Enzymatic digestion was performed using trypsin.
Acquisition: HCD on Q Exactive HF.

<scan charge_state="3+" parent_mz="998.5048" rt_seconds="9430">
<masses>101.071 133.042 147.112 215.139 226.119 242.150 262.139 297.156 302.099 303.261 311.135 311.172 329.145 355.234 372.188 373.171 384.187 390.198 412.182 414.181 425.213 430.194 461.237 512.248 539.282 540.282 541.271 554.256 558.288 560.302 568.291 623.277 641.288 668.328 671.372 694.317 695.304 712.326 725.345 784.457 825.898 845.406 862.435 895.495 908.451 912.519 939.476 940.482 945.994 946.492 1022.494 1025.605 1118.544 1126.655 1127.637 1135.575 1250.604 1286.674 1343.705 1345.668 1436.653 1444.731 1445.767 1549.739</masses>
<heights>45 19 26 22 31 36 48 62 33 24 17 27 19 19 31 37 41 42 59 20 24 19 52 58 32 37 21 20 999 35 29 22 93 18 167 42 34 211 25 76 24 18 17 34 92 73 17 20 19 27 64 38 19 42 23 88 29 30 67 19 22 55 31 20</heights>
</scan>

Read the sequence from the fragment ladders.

Precursor at m/z 998.5048 and 3+, hence neutral mass 2992.493 Da.

y ions read from the C-terminal end; the starting point is water plus a proton (19.018):
y1 147.112: +128.094 = K
y2 262.139: +115.027 = D
y3 390.198: +128.059 = Q
y4 461.237: +71.039 = A
y5 558.288: +97.051 = P
y6 671.372: +113.084 = L/I
y7 784.457: +113.085 = L/I
y8 912.519: +128.062 = Q
y9 1025.605: +113.086 = L/I
y10 1126.655: +101.050 = T
y11 1286.674: +160.019 = C(+57.02)
y12 1343.705: +57.031 = G
Between the last y ion and the whole peptide (MH+): 1649.79 = an unread stretch

b ladder (N-terminus first), start = proton (1.007):
b 384.187: +383.180 = an unread stretch
b 512.248: +128.061 = Q
b 641.288: +129.040 = E
b 712.326: +71.038 = A
b 908.451: +196.125 = tentatively P + V, order unknown
b 1022.494: +114.043 = N
b 1135.575: +113.081 = L/I
b 1250.604: +115.029 = D
b 1436.653: +186.049 = tentatively A + D, or E + G, order unknown
b 1549.739: +113.086 = L/I

Given the precursor mass, the b ion at 1549.739 and the y ion at 1343.705 break bonds that are 101.06 apart: T

These steps get as far as <383.180>QEA<196.125>NLD<186.049>LTGC[Carbamidomethyl]TLQLLPAQDK, leaving the gaps open. Leu and Ile weigh the same, so both are written L.

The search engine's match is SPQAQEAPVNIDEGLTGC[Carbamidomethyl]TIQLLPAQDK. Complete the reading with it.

383.180 = SPQA (calculated 383.180)
196.125 = PV (calculated 196.121)
186.049 = EG (calculated 186.064)
Peptide mass: 2992.481 Da (calculated).

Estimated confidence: 0.99
Marked peaks: [(147.112, "y1"), (262.139, "y2"), (390.198, "y3"), (461.237, "y4"), (558.288, "y5"), (671.372, "y6"), (784.457, "y7"), (912.519, "y8"), (1025.605, "y9"), (1126.655, "y10"), (1286.674, "y11"), (1343.705, "y12"), (1444.731, "y13"), (384.187, "b4"), (512.248, "b5"), (641.288, "b6"), (712.326, "b7"), (908.451, "b9"), (1022.494, "b10"), (1135.575, "b11"), (1250.604, "b12"), (1436.653, "b14"), (1549.739, "b15"), (372.188, "y3-H2O"), (373.171, "y3-NH3"), (540.282, "y5-H2O"), (541.271, "y5-NH3"), (895.495, "y8-NH3"), (623.277, "b6-H2O"), (694.317, "b7-H2O"), (695.304, "b7-NH3"), (1118.544, "b11-NH3"), (215.139, "internal-LT"), (226.119, "internal-PQ"), (242.150, "internal-IQ"), (297.156, "internal-PQA"), (302.099, "internal-DEG"), (311.135, "internal-AQE-H2O"), (311.172, "internal-PVN"), (329.145, "internal-AQE"), (355.234, "internal-IQL"), (412.182, "internal-PAQD"), (425.213, "internal-PQAQ"), (539.282, "internal-PVNID"), (554.256, "internal-PQAQE"), (668.328, "internal-PVNIDE"), (101.071, "Imm-Q"), (133.042, "Imm-C(cam)")]